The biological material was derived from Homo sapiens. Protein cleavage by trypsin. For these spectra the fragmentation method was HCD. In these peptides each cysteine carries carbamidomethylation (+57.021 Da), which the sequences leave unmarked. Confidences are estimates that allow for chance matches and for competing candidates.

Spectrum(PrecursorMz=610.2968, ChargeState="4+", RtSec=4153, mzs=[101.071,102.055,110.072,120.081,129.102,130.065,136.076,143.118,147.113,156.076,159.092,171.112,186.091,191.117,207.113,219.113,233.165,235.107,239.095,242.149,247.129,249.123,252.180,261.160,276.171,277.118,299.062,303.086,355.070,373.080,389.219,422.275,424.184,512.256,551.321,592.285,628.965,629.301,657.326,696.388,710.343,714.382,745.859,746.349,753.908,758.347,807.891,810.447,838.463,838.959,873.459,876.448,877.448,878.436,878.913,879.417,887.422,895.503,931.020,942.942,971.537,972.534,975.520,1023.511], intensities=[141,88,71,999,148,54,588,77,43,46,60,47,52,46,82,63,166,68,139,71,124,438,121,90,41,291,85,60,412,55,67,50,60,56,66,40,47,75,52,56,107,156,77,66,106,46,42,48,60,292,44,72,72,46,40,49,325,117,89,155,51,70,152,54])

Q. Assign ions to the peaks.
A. 120.081 imm. F, 136.076 imm. Y, 249.123 a2, 887.422 y13++, 277.118 b2, 233.165 internal-FL-CO, 714.382 y5, 942.942 y14-NH3++, 129.102 y1-H2O, 101.071 imm. Q, 261.160 internal-FL, 102.055 imm. E, 207.113 internal-AY-CO, 877.448 y6, 110.072 imm. H, 242.149 internal-LQ, 235.107 internal-AY, 389.219 internal-FLQ, 551.321 y4, 159.092 imm. W, 424.184 b3, 422.275 y3, 879.417 y13-NH3++ isotope, 147.113 y1, 276.171 internal-FK, 878.913 y13-NH3++

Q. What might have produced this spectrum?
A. FEFLQPWHQYNAYYEFKK
Posterior probability: 99%